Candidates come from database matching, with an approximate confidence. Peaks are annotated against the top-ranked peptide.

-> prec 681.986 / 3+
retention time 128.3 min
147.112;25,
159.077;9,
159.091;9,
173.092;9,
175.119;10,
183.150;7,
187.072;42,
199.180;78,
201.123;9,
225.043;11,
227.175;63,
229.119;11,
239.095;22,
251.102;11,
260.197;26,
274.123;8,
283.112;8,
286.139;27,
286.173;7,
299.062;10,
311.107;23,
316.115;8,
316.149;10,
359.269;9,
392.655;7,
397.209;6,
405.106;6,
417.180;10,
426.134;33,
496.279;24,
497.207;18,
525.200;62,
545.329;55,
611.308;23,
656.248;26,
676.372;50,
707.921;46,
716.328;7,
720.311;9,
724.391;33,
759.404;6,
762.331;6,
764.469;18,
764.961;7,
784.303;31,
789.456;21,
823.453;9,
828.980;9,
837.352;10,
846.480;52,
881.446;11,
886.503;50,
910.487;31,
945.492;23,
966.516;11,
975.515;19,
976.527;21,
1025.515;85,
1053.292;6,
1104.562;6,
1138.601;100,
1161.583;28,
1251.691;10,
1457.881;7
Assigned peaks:
147.112	y1
260.197	y2
359.269	y3
545.329	y5
676.372	y6
789.456	y7
846.480	y8
975.515	y9
1104.562	y10
1161.583	y11
311.107	b2
426.134	b3
525.200	b4
656.248	b5
784.303	b6
283.112	a2
497.207	a4
286.139	internal VGE
316.115	internal GEE
417.180	internal MGEV
976.527	y9 M+1
Likeliest peptide: M(ox)YDVMQVGEEGLMGEVIK, almost certain
Explained intensity: 39%
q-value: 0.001
Order taken from the database: M1-Y2, G14-E15

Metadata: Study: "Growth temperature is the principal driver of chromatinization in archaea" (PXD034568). Sample conditions: organism: Methanomassiliicoccus luminyensis; strain: DSM 25720; material: cells; extract: whole cell extract; time: 10 days growth. Digestion protease: trypsin. The fragmentation method was HCD, and the measurements were made on Q Exactive.